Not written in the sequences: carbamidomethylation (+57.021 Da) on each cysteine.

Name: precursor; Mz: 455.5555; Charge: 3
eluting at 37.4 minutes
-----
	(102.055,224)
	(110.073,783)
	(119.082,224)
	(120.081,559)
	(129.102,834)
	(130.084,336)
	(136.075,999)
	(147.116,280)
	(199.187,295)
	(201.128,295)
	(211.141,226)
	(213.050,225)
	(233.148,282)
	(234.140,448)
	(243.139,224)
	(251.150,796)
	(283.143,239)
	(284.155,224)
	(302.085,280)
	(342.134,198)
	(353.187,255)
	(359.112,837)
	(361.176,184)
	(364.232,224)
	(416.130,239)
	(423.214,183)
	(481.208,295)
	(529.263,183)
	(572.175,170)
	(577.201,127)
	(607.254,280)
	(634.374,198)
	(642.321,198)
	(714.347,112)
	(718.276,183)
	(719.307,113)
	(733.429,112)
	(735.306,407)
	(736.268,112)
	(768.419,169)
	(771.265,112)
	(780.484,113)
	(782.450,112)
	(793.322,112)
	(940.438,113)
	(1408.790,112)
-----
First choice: LHLYDIESCSK (99%)
Monoisotopic mass: 1363.6442 Da | Mass error: +0.3 ppm | Cleavages seen: 5 of 10 | Taxon: Mus musculus | Observed mass: 1363.645 Da
Fragment matches: [(102.055, "Imm-E"), (110.073, "Imm-H"), (129.102, "y(1)-H2O"), (130.084, "y(1)-NH3"), (136.075, "Imm-Y"), (234.140, "y(2)"), (251.150, "b(2)"), (364.232, "b(3)"), (481.208, "y(4)"), (642.321, "b(5)")]

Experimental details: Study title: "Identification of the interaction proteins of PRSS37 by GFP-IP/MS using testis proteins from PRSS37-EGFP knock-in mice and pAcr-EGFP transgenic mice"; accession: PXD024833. The material is from Mus musculus. Testis lysates immunoprecipitated with anti-GFP mAb magnetic beads; SDS elution, TCA precipitation, reduction/alkylation, trypsin digestion; nanoLC C18 90 min gradient on TripleTOF 5600, IDA mode. Recorded for this sample: material: testis; genotype: PRSS37-EGFP knock-in heterozygous; extract: anti-GFP immunoprecipitation. For digestion, trypsin was used. Measured on TripleTOF 5600.